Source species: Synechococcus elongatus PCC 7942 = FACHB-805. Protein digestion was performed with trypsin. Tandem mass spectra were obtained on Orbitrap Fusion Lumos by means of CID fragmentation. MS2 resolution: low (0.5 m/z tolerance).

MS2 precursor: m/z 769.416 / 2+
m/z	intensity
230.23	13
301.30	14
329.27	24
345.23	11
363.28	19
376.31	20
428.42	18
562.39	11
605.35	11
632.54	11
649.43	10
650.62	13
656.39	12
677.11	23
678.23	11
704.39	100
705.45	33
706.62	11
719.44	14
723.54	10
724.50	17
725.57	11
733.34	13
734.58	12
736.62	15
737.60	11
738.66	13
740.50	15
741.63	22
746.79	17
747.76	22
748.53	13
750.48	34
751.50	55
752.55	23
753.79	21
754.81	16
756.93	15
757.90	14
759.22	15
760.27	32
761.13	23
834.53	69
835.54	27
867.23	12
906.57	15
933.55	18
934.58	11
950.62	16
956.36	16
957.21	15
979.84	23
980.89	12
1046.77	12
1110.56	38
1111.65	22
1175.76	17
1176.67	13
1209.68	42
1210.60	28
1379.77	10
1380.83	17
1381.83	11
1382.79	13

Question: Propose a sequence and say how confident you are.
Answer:
#1 [TMT6plex]-VVGFSDVLEMGR: confident

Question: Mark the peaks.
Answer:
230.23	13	?
301.30	14	a1
329.27	24	b1
345.23	11	y3-H2O
363.28	19	y3
376.31	20	?
428.42	18	b2
562.39	11	?
605.35	11	y5
632.54	11	b4
649.43	10	?
650.62	13	?
656.39	12	?
677.11	23	?
678.23	11	?
704.39	100	y6
705.45	33	y6+i
706.62	11	?
719.44	14	b5
723.54	10	?
724.50	17	?
725.57	11	?
733.34	13	?
734.58	12	?
736.62	15	?
737.60	11	?
738.66	13	?
740.50	15	?
741.63	22	?
746.79	17	?
747.76	22	?
748.53	13	?
750.48	34	?
751.50	55	?
752.55	23	?
753.79	21	?
754.81	16	?
756.93	15	?
757.90	14	?
759.22	15	?
760.27	32	precursor-H2O(2+)
761.13	23	?
834.53	69	b6
835.54	27	b6+i
867.23	12	?
906.57	15	y8
933.55	18	b7
934.58	11	b7+i
950.62	16	?
956.36	16	?
957.21	15	?
979.84	23	?
980.89	12	?
1046.77	12	b8
1110.56	38	y10
1111.65	22	y10+i
1175.76	17	b9
1176.67	13	b9+i
1209.68	42	y11
1210.60	28	y11+i
1379.77	10	?
1380.83	17	?
1381.83	11	?
1382.79	13	?

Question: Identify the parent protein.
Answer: Long-chain-fatty-acid CoA ligase (Synpcc7942_0918, Q31PS1), residues 179 to 190; it is shared, with other genes numbering 1.

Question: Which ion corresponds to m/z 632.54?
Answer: It is b4 at m/z 632.54: the first 4 residues (VVGF), charge 1+.

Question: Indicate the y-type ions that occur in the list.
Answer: y3, y5, y6, y8, y10 and y11.

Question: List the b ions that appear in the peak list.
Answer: b1, b2, b4, b5, b6, b7, b8 and b9.